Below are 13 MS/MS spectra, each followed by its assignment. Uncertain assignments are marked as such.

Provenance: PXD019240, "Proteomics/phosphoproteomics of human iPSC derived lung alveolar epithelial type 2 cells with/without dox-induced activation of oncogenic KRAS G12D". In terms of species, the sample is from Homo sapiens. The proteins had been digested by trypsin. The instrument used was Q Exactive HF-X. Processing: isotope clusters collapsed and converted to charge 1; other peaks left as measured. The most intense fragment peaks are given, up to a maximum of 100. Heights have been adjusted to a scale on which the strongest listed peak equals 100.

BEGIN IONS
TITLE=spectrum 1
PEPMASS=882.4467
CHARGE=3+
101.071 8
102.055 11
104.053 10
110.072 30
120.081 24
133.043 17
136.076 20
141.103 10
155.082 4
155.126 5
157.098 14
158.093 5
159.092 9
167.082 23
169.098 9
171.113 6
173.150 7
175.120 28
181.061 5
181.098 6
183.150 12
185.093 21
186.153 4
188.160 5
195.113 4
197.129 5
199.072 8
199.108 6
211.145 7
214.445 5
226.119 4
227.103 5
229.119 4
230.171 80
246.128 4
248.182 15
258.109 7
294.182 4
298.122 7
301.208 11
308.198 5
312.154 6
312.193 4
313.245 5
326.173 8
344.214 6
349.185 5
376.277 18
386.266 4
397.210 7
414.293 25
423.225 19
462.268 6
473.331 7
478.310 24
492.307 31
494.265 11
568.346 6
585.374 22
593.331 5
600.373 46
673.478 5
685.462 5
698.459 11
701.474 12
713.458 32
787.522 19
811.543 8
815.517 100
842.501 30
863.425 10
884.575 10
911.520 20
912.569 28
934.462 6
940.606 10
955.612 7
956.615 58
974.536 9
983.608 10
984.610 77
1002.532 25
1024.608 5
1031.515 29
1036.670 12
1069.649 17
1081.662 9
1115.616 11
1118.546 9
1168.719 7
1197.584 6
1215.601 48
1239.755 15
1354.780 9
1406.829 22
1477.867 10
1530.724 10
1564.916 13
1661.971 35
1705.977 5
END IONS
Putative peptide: (tmt)-AIWIEC(cam)LPSMPSPAGSQELSSR
Confidence in the match: 99%
Calculated mass: 2644.3192 Da
Mass error: -0.4 ppm
Share of listed intensity explained: 33%
Neutral mass: 2644.318 Da
Marked peaks: 175.12: y1, 349.19: y3, 462.27: y4, 863.43: y8, 934.46: y9, 1031.52: y10, 1118.55: y11, 1215.60: y12, 1530.72: y15, 301.21: b1, 414.29: b2, 600.37: b3, 713.46: b4, 842.50: b5, 1002.53: b6, 1115.62: b7, 158.09: y1-NH3, 1197.58: y12-H2O, 685.46: a4, 974.54: a6, 226.12: int(PAG), 101.07: immonium Q, 102.06: immonium E, 104.05: immonium M, 133.04: immonium C(cam), 159.09: immonium W, 230.17: cleaved tag

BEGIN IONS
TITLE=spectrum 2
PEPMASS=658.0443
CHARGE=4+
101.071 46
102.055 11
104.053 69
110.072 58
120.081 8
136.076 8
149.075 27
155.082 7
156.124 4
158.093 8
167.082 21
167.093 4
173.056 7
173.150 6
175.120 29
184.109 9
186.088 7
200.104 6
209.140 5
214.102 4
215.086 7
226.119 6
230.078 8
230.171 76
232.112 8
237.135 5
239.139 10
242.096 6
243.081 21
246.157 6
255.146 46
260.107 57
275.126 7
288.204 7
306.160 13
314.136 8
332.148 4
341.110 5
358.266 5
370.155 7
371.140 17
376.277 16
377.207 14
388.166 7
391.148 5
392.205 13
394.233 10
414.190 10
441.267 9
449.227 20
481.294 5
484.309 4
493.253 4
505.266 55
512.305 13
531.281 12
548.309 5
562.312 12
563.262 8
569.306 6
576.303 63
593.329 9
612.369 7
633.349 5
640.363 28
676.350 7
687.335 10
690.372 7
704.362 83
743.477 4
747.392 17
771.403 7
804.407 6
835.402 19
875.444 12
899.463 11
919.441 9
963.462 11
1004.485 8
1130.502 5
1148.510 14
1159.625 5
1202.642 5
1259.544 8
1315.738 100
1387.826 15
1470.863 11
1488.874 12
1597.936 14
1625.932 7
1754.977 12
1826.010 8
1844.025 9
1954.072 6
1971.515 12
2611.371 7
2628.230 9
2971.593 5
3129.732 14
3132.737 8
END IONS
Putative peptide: (tmt)-M(ox)QAQMQMQMQGGDGDGGALGHHV
Confidence in the match: 99%
Calculated mass: 2628.1504 Da
Mass error: -0.9 ppm
Share of listed intensity explained: 51%
Neutral mass: 2628.148 Da
Marked peaks: 255.15: y2, 392.21: y3, 449.23: y4, 562.31: y5, 633.35: y6, 690.37: y7, 747.39: y8, 919.44: y10, 1148.51: y13, 377.21: b1, 505.27: b2, 576.30: b3, 704.36: b4, 835.40: b5, 963.46: b6, 237.14: y2-H2O, 1130.50: y13-H2O, 1259.54: y14-NH3, 441.27: b2-CH4SO, 512.31: b3-CH4SO, 640.36: b4-CH4SO, 687.34: b4-NH3, 771.40: b5-CH4SO, 899.46: b6-CH4SO, 548.31: a3, 186.09: int(GGA), 230.08: int(GGD), 332.15: int(GHH), 388.17: int(QMQ), 391.15: int(MQM), 101.07: immonium Q, 104.05: immonium M, 110.07: immonium H, 230.17: cleaved tag

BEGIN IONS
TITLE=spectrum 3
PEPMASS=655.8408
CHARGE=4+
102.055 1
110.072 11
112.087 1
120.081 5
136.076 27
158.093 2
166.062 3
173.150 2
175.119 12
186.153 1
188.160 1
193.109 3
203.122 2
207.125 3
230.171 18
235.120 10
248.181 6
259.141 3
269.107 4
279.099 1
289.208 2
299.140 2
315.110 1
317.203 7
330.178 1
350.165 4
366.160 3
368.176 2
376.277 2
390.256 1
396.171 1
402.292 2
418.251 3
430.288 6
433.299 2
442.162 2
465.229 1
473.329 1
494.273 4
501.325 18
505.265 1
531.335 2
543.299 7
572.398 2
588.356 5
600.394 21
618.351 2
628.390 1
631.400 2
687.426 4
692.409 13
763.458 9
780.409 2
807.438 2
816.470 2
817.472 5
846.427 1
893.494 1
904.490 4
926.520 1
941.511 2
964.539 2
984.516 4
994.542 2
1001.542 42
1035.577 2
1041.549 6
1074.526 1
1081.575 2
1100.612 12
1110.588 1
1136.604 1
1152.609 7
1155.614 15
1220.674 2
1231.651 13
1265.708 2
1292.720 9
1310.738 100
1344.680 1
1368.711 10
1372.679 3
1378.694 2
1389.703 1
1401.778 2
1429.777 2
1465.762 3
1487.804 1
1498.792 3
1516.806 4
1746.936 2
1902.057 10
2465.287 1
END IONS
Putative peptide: (tmt)-SIAVYYDNPHMVPPDK(tmt)C(cam)R
Confidence in the match: 99%
Calculated mass: 2619.3343 Da
Mass error: -0.1 ppm
Share of listed intensity explained: 52%
Neutral mass: 2619.334 Da
Marked peaks: 175.12: y1, 692.41: y3, 807.44: y4, 904.49: y5, 1001.54: y6, 1100.61: y7, 1231.65: y8, 1368.71: y9, 1465.76: y10, 317.20: b1, 430.29: b2, 501.33: b3, 600.39: b4, 763.46: b5, 926.52: b6, 1041.55: b7, 1389.70: b10, 158.09: y1-NH3, 984.52: y6-NH3, 1372.68: b10-NH3, 289.21: a1, 402.29: a2, 473.33: a3, 572.40: a4, 207.13: int(PH-CO), 235.12: int(PH), 269.11: int(HM), 279.10: int(YD), 366.16: int(PHM), 368.18: int(HMV), 442.16: int(YYD), 465.23: int(PHMV), 110.07: immonium H, 112.09: immonium R-NH3, 136.08: immonium Y, 230.17: cleaved tag

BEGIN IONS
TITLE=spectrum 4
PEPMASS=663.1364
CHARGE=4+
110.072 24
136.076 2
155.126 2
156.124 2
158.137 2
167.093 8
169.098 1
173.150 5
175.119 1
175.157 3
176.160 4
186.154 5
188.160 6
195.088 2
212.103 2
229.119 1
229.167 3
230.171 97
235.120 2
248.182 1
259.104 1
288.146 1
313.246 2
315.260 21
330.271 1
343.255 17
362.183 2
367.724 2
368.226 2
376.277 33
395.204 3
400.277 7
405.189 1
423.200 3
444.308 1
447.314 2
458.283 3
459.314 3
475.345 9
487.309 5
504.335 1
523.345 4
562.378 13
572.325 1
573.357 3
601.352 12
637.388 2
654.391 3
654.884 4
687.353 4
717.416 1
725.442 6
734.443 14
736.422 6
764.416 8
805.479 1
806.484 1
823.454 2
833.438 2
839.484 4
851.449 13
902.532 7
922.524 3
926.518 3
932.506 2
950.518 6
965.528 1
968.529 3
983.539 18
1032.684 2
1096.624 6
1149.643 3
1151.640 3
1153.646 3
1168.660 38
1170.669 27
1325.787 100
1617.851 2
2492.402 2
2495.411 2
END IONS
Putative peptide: (tmt)-LDNDTNATK(tmt)ADVEK(tmt)AK(tmt)
Confidence in the match: 90%
Calculated mass: 2648.5156 Da
Mass error: +0.3 ppm
Share of listed intensity explained: 30%
Neutral mass: 2648.516 Da
Marked peaks: 376.28: y1, 447.31: y2, 1032.68: y5, 1096.62: y14(2+), 343.26: b1, 458.28: b2, 572.33: b3, 687.35: b4, 1617.85: b11, 315.26: a1, 230.17: cleaved tag

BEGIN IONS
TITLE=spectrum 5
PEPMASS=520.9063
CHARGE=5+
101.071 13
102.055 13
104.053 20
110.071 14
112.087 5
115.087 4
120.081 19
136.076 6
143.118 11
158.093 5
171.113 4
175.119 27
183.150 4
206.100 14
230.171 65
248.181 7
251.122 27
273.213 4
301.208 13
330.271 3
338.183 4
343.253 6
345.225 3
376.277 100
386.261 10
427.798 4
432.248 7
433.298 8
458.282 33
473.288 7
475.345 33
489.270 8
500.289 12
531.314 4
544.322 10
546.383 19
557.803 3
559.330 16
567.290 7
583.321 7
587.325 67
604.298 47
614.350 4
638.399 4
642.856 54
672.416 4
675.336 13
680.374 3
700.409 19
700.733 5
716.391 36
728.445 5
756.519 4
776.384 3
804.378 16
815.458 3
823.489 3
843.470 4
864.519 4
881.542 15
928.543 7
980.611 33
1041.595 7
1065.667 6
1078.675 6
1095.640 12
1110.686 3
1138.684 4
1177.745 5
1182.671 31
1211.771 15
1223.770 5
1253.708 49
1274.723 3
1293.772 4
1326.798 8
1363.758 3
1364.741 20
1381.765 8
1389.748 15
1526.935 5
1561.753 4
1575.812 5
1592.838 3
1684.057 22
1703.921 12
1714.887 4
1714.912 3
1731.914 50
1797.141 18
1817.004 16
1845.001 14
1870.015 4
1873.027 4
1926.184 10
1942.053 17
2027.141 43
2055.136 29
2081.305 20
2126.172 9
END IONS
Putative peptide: (tmt)-AMGDAEIK(tmt)DGERLPLAVK(tmt)
Confidence in the match: 99%
Calculated mass: 2599.4976 Da
Mass error: -1.0 ppm
Share of listed intensity explained: 46%
Neutral mass: 2599.495 Da
Marked peaks: 376.28: y1, 475.35: y2, 546.38: y3, 756.52: y5, 1211.77: y9, 1326.80: y10, 1684.06: y11, 1797.14: y12, 1926.18: y13, 301.21: b1, 432.25: b2, 489.27: b3, 604.30: b4, 675.34: b5, 804.38: b6, 1274.72: b8, 1389.75: b9, 1575.81: b11, 1731.91: b12, 1845.00: b13, 1942.05: b14, 2055.14: b15, 2126.17: b16, 1714.89: b12-NH3, 273.21: a1, 776.38: a6, 1703.92: a12, 1817.00: a13, 2027.14: a15, 102.06: immonium E, 104.05: immonium M, 112.09: immonium R-NH3, 230.17: cleaved tag

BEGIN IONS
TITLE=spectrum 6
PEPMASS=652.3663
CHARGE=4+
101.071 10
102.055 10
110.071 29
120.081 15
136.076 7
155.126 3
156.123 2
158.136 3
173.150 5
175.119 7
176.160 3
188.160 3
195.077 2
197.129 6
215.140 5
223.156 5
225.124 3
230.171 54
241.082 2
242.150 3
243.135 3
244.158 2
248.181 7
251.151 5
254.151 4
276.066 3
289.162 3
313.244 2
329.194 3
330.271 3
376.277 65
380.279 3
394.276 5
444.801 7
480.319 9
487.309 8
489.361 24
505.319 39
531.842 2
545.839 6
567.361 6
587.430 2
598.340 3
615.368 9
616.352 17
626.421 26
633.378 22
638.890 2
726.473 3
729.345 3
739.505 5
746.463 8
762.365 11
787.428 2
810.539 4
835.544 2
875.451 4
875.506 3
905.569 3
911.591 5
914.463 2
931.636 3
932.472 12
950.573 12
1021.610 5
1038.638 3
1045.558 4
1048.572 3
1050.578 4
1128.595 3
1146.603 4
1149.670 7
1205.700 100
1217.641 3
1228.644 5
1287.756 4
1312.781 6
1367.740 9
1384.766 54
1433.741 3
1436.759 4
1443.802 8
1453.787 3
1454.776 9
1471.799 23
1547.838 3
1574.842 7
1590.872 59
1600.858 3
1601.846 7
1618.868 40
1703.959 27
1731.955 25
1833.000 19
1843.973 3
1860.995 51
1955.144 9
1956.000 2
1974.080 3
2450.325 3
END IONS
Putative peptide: (tmt)-FTK(tmt)DRYDSFIELQEK(tmt)
Confidence in the match: 99%
Calculated mass: 2605.4360 Da
Mass error: +0.0 ppm
Share of listed intensity explained: 60%
Neutral mass: 2605.436 Da
Marked peaks: 376.28: y1, 505.32: y2, 633.38: y3, 746.46: y4, 875.51: y5, 835.54: b3, 950.57: b4, 1384.77: b7, 1471.80: b8, 1618.87: b9, 1731.96: b10, 1861.00: b11, 1974.08: b12, 487.31: y2-H2O, 244.16: y2-H2O(2+), 615.37: y3-H2O, 616.35: y3-NH3, 1367.74: b7-NH3, 1453.79: b8-H2O, 1454.78: b8-NH3, 1600.86: b9-H2O, 1601.85: b9-NH3, 1843.97: b11-NH3, 1443.80: a8, 1590.87: a9, 1703.96: a10, 1833.00: a11, 215.14: int(IE-CO), 225.12: int(IE-H2O), 242.15: int(LQ), 243.14: int(IE), 101.07: immonium Q, 102.06: immonium E, 120.08: immonium F, 136.08: immonium Y, 230.17: cleaved tag

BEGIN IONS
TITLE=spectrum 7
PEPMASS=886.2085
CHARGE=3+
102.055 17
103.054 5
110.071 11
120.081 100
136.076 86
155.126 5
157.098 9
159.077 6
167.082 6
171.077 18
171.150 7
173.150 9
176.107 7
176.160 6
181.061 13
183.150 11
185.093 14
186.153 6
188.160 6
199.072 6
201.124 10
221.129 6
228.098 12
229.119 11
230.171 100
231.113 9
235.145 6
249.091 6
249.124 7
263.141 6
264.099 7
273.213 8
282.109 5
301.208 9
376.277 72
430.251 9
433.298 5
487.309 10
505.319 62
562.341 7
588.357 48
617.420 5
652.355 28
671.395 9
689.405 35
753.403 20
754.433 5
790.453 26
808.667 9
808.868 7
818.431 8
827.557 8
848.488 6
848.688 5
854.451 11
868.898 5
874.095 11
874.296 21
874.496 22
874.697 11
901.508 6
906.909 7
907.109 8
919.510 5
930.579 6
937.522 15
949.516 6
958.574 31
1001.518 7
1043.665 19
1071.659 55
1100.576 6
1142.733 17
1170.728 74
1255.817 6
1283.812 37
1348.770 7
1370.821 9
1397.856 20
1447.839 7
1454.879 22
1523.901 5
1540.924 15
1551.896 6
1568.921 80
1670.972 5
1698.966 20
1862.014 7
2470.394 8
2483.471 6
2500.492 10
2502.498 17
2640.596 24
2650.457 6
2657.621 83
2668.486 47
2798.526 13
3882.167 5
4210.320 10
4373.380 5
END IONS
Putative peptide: (tmt)-MFLRGDSVIVVLRNPLIAGK(tmt)
Confidence in the match: 90%
Calculated mass: 2655.6028 Da
Mass error: +0.3 ppm
Share of listed intensity explained: 17%
Neutral mass: 2655.604 Da
Marked peaks: 376.28: y1, 433.30: y2, 617.42: y4, 827.56: y6, 949.52: b6, 487.31: y3-NH3, 120.08: immonium F, 230.17: cleaved tag

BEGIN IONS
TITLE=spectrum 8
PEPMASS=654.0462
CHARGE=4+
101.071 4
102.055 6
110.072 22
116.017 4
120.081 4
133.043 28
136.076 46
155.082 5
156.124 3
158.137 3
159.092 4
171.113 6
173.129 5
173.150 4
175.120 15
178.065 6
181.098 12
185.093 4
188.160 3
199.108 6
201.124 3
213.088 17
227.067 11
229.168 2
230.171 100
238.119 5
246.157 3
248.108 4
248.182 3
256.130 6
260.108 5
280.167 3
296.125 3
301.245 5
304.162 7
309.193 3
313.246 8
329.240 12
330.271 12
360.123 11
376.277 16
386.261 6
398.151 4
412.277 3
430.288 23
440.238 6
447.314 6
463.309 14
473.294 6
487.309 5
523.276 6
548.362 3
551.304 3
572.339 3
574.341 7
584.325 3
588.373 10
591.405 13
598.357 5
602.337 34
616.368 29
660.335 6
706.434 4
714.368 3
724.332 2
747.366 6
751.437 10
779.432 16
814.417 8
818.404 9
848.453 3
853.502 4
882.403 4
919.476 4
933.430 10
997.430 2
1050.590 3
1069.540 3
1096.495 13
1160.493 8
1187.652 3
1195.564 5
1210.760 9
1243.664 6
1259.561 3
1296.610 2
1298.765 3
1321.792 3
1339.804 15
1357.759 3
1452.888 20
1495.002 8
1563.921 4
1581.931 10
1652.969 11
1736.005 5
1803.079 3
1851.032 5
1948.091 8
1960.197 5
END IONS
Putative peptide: (tmt)-VTWYC(cam)C(cam)GPTVYDASHM(ox)GHAR
Confidence in the match: 99%
Calculated mass: 2612.1562 Da
Mass error: -0.2 ppm
Share of listed intensity explained: 49%
Neutral mass: 2612.156 Da
Marked peaks: 175.12: y1, 246.16: y2, 440.24: y4, 724.33: y6, 882.40: y8, 997.43: y9, 1160.49: y10, 1259.56: y11, 329.24: b1, 430.29: b2, 616.37: b3, 779.43: b4, 523.28: y5-CH4SO, 660.34: y6-CH4SO, 747.37: y7-CH4SO, 818.40: y8-CH4SO, 933.43: y9-CH4SO, 1096.50: y10-CH4SO, 1195.56: y11-CH4SO, 1296.61: y12-CH4SO, 412.28: b2-H2O, 598.36: b3-H2O, 301.25: a1, 588.37: a3, 751.44: a4, 238.12: int(GPT-H2O), 256.13: int(GPT), 110.07: immonium H, 133.04: immonium C(cam), 136.08: immonium Y, 159.09: immonium W, 230.17: cleaved tag

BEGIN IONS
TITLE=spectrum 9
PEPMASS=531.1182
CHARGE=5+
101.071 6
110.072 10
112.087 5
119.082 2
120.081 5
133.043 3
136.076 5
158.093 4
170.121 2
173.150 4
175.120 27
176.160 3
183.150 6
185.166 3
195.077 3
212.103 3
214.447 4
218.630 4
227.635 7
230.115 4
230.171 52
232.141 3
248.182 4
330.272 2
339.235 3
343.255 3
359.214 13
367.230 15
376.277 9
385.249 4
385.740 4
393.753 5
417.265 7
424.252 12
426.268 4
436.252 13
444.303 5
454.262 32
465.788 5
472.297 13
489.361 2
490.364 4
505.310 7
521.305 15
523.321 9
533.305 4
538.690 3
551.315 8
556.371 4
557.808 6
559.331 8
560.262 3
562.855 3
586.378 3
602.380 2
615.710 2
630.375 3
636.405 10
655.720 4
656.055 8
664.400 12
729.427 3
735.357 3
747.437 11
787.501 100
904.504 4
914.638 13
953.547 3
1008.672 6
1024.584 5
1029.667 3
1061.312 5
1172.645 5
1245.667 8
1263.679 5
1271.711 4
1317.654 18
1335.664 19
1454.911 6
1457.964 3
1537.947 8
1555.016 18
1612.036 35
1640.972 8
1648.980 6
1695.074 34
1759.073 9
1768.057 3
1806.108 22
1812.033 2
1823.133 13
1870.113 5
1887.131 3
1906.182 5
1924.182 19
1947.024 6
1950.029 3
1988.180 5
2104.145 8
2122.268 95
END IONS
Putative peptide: (tmt)-HSPLTQM(ox)GPAK(tmt)DK(tmt)LVIGR
Confidence in the match: 99%
Calculated mass: 2650.5561 Da
Mass error: -0.6 ppm
Share of listed intensity explained: 41%
Neutral mass: 2650.555 Da
Marked peaks: 175.12: y1, 232.14: y2, 914.64: y6, 1029.67: y7, 1457.96: y9, 1555.02: y10, 1612.04: y11, 1759.07: y12, 1887.13: y13, 1988.18: y14, 367.23: b1, 454.26: b2, 227.64: b2(2+), 551.32: b3, 664.40: b4, 158.09: y1-NH3, 1695.07: y12-CH4SO, 1823.13: y13-CH4SO, 1870.11: y13-NH3, 1924.18: y14-CH4SO, 436.25: b2-H2O, 218.63: b2-H2O(2+), 533.31: b3-H2O, 747.44: b5-H2O, 339.24: a1, 426.27: a2, 523.32: a3, 636.41: a4, 586.38: int(DK(tmt)L), 101.07: immonium Q, 110.07: immonium H, 112.09: immonium R-NH3, 230.17: cleaved tag

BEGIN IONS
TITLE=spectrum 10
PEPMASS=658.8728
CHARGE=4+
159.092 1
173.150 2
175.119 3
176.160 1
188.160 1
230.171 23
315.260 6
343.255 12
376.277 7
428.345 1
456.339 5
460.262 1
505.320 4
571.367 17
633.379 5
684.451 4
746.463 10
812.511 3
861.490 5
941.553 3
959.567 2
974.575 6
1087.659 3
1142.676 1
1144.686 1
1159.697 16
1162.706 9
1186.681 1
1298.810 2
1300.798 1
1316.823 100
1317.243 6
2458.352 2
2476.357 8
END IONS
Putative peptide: (tmt)-TEVSQWEK(tmt)PK(tmt)EWLER
Confidence in the match: 60%
Neutral mass: 2631.462 Da
Marked peaks: 175.12: y1, 1186.68: y7, 460.26: b2, 2458.35: b14, 159.09: immonium W, 230.17: cleaved tag

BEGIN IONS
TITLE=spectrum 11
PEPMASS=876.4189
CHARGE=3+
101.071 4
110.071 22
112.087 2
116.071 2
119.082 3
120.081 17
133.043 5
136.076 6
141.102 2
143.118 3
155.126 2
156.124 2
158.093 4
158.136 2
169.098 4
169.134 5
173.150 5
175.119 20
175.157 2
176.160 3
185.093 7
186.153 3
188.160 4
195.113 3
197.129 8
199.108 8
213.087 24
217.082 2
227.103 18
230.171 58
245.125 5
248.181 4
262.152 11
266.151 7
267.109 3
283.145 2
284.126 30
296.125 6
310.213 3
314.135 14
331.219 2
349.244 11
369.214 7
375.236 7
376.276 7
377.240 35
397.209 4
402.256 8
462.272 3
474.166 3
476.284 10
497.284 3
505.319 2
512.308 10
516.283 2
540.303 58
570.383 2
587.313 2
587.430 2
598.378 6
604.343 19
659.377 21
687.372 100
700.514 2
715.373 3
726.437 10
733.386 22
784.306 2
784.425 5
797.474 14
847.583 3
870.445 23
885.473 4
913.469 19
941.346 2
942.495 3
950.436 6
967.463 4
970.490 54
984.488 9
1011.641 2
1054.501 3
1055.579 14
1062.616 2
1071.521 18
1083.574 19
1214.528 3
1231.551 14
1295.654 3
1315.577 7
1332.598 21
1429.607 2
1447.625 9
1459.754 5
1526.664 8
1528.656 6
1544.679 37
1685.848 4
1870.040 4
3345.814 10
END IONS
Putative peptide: (tmt)-FYFPEGLPDTC(cam)SNHEQTLSR
Confidence in the match: 99%
Calculated mass: 2626.2325 Da
Mass error: +0.9 ppm
Share of listed intensity explained: 82%
Neutral mass: 2626.235 Da
Marked peaks: 175.12: y1, 262.15: y2, 375.24: y3, 476.28: y4, 604.34: y5, 733.39: y6, 870.45: y7, 984.49: y8, 1071.52: y9, 1231.55: y10, 1332.60: y11, 1447.63: y12, 1544.68: y13, 377.24: b1, 540.30: b2, 687.37: b3, 784.43: b4, 913.47: b5, 970.49: b6, 1083.57: b7, 1295.65: b9, 158.09: y1-NH3, 245.13: y2-NH3, 587.31: y5-NH3, 715.37: y6-H2O, 967.46: y8-NH3, 1054.50: y9-NH3, 1214.53: y10-NH3, 1315.58: y11-NH3, 1429.61: y12-H2O, 1526.66: y13-H2O, 349.24: a1, 512.31: a2, 659.38: a3, 885.47: a5, 942.50: a6, 1055.58: a7, 185.09: int(PD-CO), 199.11: int(PE-CO), 213.09: int(PD), 217.08: int(DT), 227.10: int(PE), 267.11: int(HE), 284.13: int(PEG), 296.13: int(PDT-H2O), 314.14: int(PDT), 397.21: int(PEGL), 474.17: int(PDTC(cam)), 101.07: immonium Q, 110.07: immonium H, 112.09: immonium R-NH3, 120.08: immonium F, 133.04: immonium C(cam), 136.08: immonium Y, 230.17: cleaved tag

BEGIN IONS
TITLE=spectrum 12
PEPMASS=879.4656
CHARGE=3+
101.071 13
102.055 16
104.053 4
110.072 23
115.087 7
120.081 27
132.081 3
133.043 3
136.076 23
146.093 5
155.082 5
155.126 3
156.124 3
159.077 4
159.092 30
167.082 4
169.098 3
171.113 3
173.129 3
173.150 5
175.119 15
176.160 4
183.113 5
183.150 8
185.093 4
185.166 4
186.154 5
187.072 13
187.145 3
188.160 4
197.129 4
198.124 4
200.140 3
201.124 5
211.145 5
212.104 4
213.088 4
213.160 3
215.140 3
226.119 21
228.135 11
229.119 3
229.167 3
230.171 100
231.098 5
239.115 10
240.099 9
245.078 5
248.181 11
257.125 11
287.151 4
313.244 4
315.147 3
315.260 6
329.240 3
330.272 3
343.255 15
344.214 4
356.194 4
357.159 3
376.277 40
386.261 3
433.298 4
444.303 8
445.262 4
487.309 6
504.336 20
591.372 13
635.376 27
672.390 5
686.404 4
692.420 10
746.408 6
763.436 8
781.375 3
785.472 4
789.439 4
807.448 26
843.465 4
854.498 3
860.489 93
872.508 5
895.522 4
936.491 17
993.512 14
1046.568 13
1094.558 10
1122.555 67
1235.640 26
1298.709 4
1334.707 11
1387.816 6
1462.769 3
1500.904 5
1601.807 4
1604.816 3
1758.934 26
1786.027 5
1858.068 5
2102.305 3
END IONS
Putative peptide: (tmt)-ITFTDEGELVQQWPQMQK(tmt)
Confidence in the match: 99%
Calculated mass: 2635.3722 Da
Mass error: +1.1 ppm
Share of listed intensity explained: 69%
Neutral mass: 2635.375 Da
Marked peaks: 376.28: y1, 504.34: y2, 635.38: y3, 763.44: y4, 860.49: y5, 1046.57: y6, 343.26: b1, 444.30: b2, 591.37: b3, 692.42: b4, 807.45: b5, 936.49: b6, 993.51: b7, 1122.56: b8, 1235.64: b9, 1334.71: b10, 1462.77: b11, 487.31: y2-NH3, 746.41: y4-NH3, 843.47: y5-NH3, 789.44: b5-H2O, 315.26: a1, 1094.56: a8, 159.08: int(EG-CO), 185.17: int(LV-CO), 187.07: int(EG), 198.12: int(PQ-CO), 200.14: int(VQ-CO), 213.16: int(LV), 226.12: int(PQ), 228.14: int(VQ), 245.08: int(DE), 257.13: int(QQ), 287.15: int(QW-CO), 315.15: int(QW), 356.19: int(VQQ), 357.16: int(PQM), 101.07: immonium Q, 102.06: immonium E, 104.05: immonium M, 120.08: immonium F, 159.09: immonium W, 230.17: cleaved tag

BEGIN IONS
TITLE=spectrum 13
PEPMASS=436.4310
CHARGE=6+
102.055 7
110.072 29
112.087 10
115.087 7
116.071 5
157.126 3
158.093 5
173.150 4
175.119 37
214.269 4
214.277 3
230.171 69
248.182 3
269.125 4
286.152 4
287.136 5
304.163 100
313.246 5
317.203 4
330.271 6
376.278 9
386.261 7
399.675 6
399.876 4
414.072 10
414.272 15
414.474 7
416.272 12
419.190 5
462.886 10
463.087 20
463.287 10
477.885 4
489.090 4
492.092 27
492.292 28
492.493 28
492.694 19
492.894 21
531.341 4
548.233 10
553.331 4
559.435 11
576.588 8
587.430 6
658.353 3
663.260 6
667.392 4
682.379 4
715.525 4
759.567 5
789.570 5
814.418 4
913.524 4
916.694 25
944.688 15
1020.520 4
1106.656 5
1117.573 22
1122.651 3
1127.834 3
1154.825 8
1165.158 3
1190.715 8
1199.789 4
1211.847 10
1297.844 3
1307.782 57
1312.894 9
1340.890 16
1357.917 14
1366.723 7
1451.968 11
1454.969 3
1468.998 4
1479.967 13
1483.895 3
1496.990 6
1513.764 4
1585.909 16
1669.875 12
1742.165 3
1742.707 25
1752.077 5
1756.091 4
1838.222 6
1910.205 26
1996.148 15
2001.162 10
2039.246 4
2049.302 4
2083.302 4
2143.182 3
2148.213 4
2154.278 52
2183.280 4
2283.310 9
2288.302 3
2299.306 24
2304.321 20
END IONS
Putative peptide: (tmt)-K(tmt)K(tmt)PLGERPK(tmt)DEDER
Confidence in the match: 99%
Calculated mass: 2612.5421 Da
Mass error: +0.1 ppm
Share of listed intensity explained: 37%
Neutral mass: 2612.542 Da
Marked peaks: 175.12: y1, 304.16: y2, 419.19: y3, 548.23: y4, 663.26: y5, 1020.52: y6, 1117.57: y7, 1669.88: y12, 587.43: b1, 944.69: b2, 1154.83: b4, 1211.85: b5, 1340.89: b6, 1496.99: b7, 158.09: y1-NH3, 286.15: y2-H2O, 287.14: y2-NH3, 1479.97: b7-NH3, 2049.30: b10-NH3, 559.44: a1, 916.69: a2, 1312.89: a6, 1469.00: a7, 814.42: int(PK(tmt)DED), 102.06: immonium E, 112.09: immonium R-NH3, 230.17: cleaved tag